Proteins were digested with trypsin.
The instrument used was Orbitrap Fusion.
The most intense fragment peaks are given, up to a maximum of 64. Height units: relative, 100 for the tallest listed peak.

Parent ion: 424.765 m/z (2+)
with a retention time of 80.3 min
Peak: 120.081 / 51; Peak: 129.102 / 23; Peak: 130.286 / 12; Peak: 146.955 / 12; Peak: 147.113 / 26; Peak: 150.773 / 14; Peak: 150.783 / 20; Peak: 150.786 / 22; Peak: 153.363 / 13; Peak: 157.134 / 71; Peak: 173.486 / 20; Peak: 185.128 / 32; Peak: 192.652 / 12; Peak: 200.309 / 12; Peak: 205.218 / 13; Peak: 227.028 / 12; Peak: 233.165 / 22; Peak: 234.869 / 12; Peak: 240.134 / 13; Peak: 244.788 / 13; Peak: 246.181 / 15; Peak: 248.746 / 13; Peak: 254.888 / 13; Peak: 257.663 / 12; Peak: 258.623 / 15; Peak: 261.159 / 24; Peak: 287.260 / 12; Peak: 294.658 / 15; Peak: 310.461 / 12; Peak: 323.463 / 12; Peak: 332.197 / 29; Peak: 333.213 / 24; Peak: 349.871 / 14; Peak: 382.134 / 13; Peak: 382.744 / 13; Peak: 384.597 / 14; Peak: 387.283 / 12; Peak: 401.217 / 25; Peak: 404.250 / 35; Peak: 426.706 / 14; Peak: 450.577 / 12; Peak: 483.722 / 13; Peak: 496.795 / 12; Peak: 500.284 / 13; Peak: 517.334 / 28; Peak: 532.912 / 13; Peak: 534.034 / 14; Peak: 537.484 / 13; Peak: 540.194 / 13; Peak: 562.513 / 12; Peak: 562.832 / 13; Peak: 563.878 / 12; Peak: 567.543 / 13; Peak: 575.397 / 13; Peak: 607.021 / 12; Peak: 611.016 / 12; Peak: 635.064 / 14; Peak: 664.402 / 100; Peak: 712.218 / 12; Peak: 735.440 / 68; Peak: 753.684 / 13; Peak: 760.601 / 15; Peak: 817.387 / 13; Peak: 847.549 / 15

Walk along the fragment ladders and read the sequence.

Neutral mass 847.515 Da (precursor m/z 424.765, 2+).

y series, read from the C-terminus, starting from water plus a proton (19.018):
y1 147.113: +128.095 = K
y2 246.181: +99.068 = V
y3 333.213: +87.032 = S
y4 404.250: +71.037 = A
y5 517.334: +113.084 = L/I
y6 664.402: +147.068 = F
y7 735.440: +71.038 = A
From: last y ion; to: whole peptide (MH+); difference: 113.08 = L/I

b ladder from the N-terminus, baseline proton = 1.007:
b2 185.128: +184.121 = perhaps A + L/I (order unknown)
b3 332.197: +147.069 = F

The peptide LAFLASVK is the match, with a theoretical mass of 847.517 Da. The ladders do not distinguish L from I.

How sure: 99%
Peak identities:
- y1, 147.113
- y2, 246.181
- y3, 333.213
- y4, 404.250
- y5, 517.334
- y6, 664.402
- y7, 735.440
- b2, 185.128
- b3, 332.197
- y1-H2O, 129.102
- a2, 157.134
- immonium F, 120.081